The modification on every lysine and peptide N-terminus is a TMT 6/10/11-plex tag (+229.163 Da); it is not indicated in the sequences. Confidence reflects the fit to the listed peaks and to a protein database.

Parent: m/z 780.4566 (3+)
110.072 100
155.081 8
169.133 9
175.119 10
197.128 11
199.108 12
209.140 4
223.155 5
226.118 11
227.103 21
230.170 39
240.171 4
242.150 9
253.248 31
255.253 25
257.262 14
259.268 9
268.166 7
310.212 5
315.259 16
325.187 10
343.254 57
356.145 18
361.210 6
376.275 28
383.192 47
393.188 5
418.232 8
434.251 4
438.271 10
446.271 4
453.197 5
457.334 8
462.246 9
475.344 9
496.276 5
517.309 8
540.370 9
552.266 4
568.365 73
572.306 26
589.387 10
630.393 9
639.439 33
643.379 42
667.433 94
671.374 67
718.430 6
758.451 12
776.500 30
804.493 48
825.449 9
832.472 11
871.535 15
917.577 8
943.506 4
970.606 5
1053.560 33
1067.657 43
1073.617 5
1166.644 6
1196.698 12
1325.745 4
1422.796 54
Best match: IPQVHIPEEPVLQIASAIR 90%
Chemical formula: C104[13C]4H180N27[15N]O29; Monoisotopic mass: 2338.3576 Da; Precursor error: -4.1 ppm; Cleavages seen: 15 of 18; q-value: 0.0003; Protein match: Reticulon-like protein (KIW84_070796, A0A9D4VHQ6); Position in protein: 137-155; Precursor neutral mass: 2338.348 Da
Explained peaks: 110.072 [Imm-H] | 169.133 [int. PV-CO] | 175.119 [y1] | 197.128 [int. PV] | 199.108 [int. PE-CO] | 226.118 [int. PQ] | 227.103 [int. PE] | 230.170 [tag ion] | 242.150 [int. LQ] | 310.212 [int. PVL] | 315.259 [a1] | 325.187 [int. PQV] | 343.254 [b1] | 356.145 [int. PEE] | 438.271 [int. PVLQ] | 446.271 [y4] | 453.197 [int. PEEP] | 462.246 [int. PQVH] | 517.309 [y5] | 540.370 [a3] | 552.266 [int. PEEPV] | 568.365 [b3] | 630.393 [y6] | 639.439 [a4] | 667.433 [b4] | 758.451 [y7] | 776.500 [a5] | 804.493 [b5] | 871.535 [y8] | 917.577 [b6] | 970.606 [y9] | 1067.657 [y10] | 1196.698 [y11] | 1325.745 [y12] | 1422.796 [y13]

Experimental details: organism=Lathyrus oleraceus subsp. oleraceus. Experimental condition: material: seed protein isolate. Digestion: trypsin. Instrument for these spectra: Q Exactive.